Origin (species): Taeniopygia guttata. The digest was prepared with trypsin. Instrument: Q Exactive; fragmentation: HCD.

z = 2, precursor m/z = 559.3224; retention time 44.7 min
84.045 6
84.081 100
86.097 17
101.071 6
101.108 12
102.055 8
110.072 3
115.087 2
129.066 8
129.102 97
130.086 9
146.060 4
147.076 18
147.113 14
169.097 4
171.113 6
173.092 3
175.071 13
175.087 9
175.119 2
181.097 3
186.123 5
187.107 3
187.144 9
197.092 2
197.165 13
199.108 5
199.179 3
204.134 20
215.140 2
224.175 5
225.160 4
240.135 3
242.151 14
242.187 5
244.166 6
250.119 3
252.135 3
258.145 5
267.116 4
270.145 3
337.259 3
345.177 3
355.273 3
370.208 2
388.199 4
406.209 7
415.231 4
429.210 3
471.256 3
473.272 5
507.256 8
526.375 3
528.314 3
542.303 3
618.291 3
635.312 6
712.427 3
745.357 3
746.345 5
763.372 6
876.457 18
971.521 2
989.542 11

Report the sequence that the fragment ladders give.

The neutral mass calculated from the precursor m/z 559.3224 and charge 2+ is 1116.630 Da.

y ladder from the C-terminus, baseline water + proton = 19.018:
y1 147.113: +128.095 = K
y2 204.134: +57.021 = G
y ion 406.209: +202.075 = possibly A + M, or D + S
y ion 507.256: +101.047 = T
y ion 635.312: +128.056 = Q
y ion 763.372: +128.060 = Q
y ion 876.457: +113.085 = L/I
y ion 989.542: +113.085 = L/I
Remaining mass between the last y ion and MH+: 128.10 = K

For the b series, read from the N-terminus and start from a proton (1.007):
b2 242.187: +241.180 = possibly K + L/I
b3 355.273: +113.086 = L/I
b ion 712.427: +357.154 = an open gap
b ion 971.521: +259.094 = possibly C(+57.02) + V, or M + Q
From the final b ion to the full peptide (MH+, water subtracted): 128.11 = K

Together the steps give KLLQQT<gap 202.075>GK, with each open stretch written as its mass. L = Leu or Ile.

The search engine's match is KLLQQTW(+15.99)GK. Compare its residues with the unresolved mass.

The gap of 202.075 is W(+15.99), calculated 202.074.
Total: 1116.629 Da calculated, 1116.630 Da from the precursor.

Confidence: 90%
Peak identities:
  84.045 Q-NH3 immonium
  84.081 K-NH3 immonium
  86.097 L/I immonium
  101.071 Q immonium
  101.108 a1
  129.102 y1-H2O
  130.086 y1-NH3
  147.113 y1
  186.123 y2-H2O
  187.107 y2-NH3
  204.134 y2
  224.175 b2-H2O
  225.160 b2-NH3
  242.187 b2
  337.259 b3-H2O
  355.273 b3
  370.208 internal LQQ
  388.199 y3-H2O
  406.209 y3
  471.256 internal LQQT
  507.256 y4
  618.291 y5-NH3
  635.312 y5
  712.427 b6
  745.357 y6-H2O
  746.345 y6-NH3
  763.372 y6
  876.457 y7
  971.521 b8
  989.542 y8